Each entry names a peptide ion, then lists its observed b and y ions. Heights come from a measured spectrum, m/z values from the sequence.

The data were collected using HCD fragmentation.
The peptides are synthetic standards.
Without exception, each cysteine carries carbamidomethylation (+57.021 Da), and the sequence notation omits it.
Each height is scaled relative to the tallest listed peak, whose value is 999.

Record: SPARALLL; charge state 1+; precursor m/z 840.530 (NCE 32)
185.092; 150 b2+
256.129; 137 b3+
412.230; 999 b4+
483.267; 212 b5+
585.408; 248 y5+
596.352; 388 b6+
709.436; 966 b7+

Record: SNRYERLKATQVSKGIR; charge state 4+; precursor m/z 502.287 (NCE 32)
175.119; 416 y1+
237.163; 68 y4++
280.679; 195 y5++
288.203; 89 y2+
330.214; 76 y6++
345.224; 713 y3+
358.183; 28 b3+
403.699; 115 b6++
407.223; 47 b10+++
449.909; 41 b11+++
473.319; 435 y4+
482.932; 63 b12+++
524.288; 66 b8++
554.641; 55 b14+++
559.807; 77 b9++
560.352; 999 y5+
610.331; 140 b10++
611.343; 78 b16+++
659.420; 200 y6+
674.360; 634 b11++
723.894; 161 b12++
767.410; 103 b13++

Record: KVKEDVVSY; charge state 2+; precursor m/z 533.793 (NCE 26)
182.081; 310 y1+
228.171; 27 b2+
269.113; 999 y2+
350.205; 49 b6++
356.266; 30 b3+
368.182; 40 y3+
399.740; 108 b7++
443.256; 165 b8++
467.250; 5 y4+
485.308; 12 b4+
600.335; 41 b5+
699.404; 208 b6+
798.472; 919 b7+
839.415; 57 y7+
885.504; 183 b8+
938.483; 64 y8+

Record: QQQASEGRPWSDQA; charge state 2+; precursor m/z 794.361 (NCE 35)
218.114; 190 y2+
257.124; 461 b2+
385.183; 144 b3+
430.206; 143 y7++
703.305; 496 y6+
859.406; 101 y7+
885.417; 130 b8+
916.427; 953 y8+
1045.470; 344 y9+
1132.502; 999 y10+
1203.539; 834 y11+
1331.597; 602 y12+

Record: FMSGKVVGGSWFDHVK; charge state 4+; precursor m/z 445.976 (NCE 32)
147.113; 751 y1+
246.181; 185 y2+
279.116; 143 b2+
323.171; 166 y5++
383.240; 383 y3+
416.211; 173 y6++
459.727; 97 y7++
498.267; 464 y4+
501.597; 108 y14+++
516.749; 204 y9++
566.283; 129 y10++
645.336; 999 y5+
650.333; 120 b6+
708.375; 140 y13++
751.891; 122 y14++
831.415; 265 y6+
918.447; 97 y7+
975.468; 73 y8+
1032.490; 329 y9+
1131.558; 128 y10+

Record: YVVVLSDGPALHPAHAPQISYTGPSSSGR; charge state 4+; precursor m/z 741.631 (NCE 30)
136.073; 529 imm Y
175.119; 20 y1+
232.140; 10 y2+
263.139; 999 b2+
295.648; 80 y6++
319.172; 14 y3+
324.159; 25 y7++
362.207; 456 b3+
374.683; 20 y8++
406.204; 31 y4+
456.215; 9 y9++
461.276; 114 b4+
493.237; 39 y5+
574.360; 24 b5+
590.289; 197 y6+
647.311; 282 y7+
668.828; 221 y13++
704.347; 40 y14++
711.027; 13 y21+++
730.035; 64 y22+++
739.388; 36 b21+++
748.358; 253 y8+
768.377; 29 y23+++
772.876; 23 y15++
778.915; 9 b15++
797.388; 116 y24+++
808.395; 16 y16++
835.082; 166 y25+++
853.439; 23 b25+++
856.921; 128 y17++
868.105; 78 y26+++
901.128; 72 y27+++
911.422; 118 y9+
925.451; 61 y18++
981.993; 17 y19++
998.454; 210 y10+
1017.511; 7 y20++
1066.038; 47 y21++
1094.548; 79 y22++
1111.538; 84 y11+
1152.062; 38 y23++
1195.578; 116 y24++
1239.596; 11 y12+
1252.120; 60 y25++
1336.649; 75 y13+
1407.686; 15 y14+
1544.745; 10 y15+
1712.835; 12 y17+

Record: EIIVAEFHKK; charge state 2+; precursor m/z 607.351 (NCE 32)
147.113; 615 y1+
243.134; 899 b2+
275.208; 123 y2+
356.218; 271 b3+
412.267; 145 y3+
429.745; 201 y7++
486.287; 169 y8++
559.335; 185 y4+
688.378; 234 y5+
759.415; 958 y6+
858.483; 999 y7+
971.567; 570 y8+